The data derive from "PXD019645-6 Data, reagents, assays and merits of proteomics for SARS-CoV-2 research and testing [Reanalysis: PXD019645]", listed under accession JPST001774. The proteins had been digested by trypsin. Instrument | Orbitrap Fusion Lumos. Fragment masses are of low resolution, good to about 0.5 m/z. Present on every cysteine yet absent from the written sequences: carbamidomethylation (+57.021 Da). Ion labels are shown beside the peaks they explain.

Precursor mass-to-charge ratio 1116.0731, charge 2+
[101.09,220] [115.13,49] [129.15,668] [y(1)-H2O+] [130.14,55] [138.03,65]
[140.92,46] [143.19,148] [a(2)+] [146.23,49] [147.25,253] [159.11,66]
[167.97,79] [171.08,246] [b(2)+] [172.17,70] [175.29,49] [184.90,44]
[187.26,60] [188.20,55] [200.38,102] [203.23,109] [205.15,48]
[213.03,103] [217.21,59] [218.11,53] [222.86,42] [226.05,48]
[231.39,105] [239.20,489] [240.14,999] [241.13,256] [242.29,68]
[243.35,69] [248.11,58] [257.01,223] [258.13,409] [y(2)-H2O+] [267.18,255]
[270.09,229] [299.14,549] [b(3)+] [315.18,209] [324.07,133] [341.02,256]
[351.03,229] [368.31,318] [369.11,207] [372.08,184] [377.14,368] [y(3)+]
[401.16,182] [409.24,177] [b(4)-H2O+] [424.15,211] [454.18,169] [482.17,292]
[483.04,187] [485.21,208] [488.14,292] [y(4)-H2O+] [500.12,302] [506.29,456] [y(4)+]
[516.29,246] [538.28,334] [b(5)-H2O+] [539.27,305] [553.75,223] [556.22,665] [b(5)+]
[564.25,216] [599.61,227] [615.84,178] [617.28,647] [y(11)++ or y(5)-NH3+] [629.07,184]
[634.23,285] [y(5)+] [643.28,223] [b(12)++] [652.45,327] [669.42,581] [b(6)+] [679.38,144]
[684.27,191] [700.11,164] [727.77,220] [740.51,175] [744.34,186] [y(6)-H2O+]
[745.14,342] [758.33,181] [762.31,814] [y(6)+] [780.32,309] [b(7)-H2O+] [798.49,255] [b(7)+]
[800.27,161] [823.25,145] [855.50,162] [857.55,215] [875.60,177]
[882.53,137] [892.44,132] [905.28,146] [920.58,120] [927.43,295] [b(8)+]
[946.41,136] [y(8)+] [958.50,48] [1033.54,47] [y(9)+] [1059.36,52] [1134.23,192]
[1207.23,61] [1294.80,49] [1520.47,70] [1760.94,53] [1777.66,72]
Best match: VAQKELEEAVTSALQQETEK
Confidence in the match: high, 99%
Molecular formula: C94H159N25O37; Calculated mass: 2230.1329 Da; Precursor error: -0.5 ppm; Intensity explained: 39%; Order not fixed by the main ion series: V1-A2, K4-E5, A9-T11, A13-L14, T18-K20